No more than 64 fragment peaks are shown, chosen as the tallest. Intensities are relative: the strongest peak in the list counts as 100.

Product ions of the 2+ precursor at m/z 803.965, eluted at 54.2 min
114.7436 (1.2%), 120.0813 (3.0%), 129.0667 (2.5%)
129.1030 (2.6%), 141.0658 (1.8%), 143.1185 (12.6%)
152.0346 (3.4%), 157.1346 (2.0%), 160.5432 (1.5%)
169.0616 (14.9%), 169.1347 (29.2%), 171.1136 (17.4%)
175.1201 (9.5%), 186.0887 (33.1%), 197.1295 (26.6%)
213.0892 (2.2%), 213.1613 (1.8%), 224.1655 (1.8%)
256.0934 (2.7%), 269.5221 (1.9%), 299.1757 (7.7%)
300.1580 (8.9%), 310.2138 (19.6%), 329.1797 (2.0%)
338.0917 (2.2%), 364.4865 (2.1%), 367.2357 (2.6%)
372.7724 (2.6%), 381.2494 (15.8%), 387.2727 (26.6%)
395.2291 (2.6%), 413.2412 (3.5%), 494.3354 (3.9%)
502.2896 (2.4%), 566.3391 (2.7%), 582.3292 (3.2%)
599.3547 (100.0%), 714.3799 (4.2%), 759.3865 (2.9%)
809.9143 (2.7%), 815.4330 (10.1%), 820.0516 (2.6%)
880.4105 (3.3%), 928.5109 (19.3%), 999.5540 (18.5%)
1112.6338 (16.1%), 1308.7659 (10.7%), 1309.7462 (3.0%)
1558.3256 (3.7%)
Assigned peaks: 175.1201 -> y1 +R, 387.2727 -> y3 +VI, 599.3547 -> y5 +PD, 714.3799 -> y6 +D, 815.4330 -> y7 +T, 928.5109 -> y8 +I, 999.5540 -> y9 +A, 1112.6338 -> y10 +L, 1308.7659 -> y12 +PV, 186.0887 -> b2 +GQ, 299.1757 -> b3 +L, 582.3292 -> y5-NH3, 169.0616 -> b2-NH3, 169.1347 -> int PV-CO, 197.1295 -> int PV, 213.0892 -> int DP, 213.1613 -> int VL, 310.2138 -> int LPV, 381.2494 -> int PVLA, 494.3354 -> int PVLAI
Candidates, best first:
- GQLPVLAITDPDVIR, firm
Mods: none; Formula: C72H123N19O22; Calculated monoisotopic mass: 1605.9090 Da; Share of listed intensity explained: 78%; Bond coverage: 10 of 14; Neutral mass: 1605.915 Da; Order taken from the database: G1-Q2, P4-V5, P11-D12, V13-I14

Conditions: The material is from Homo sapiens. Dissociation method: HCD.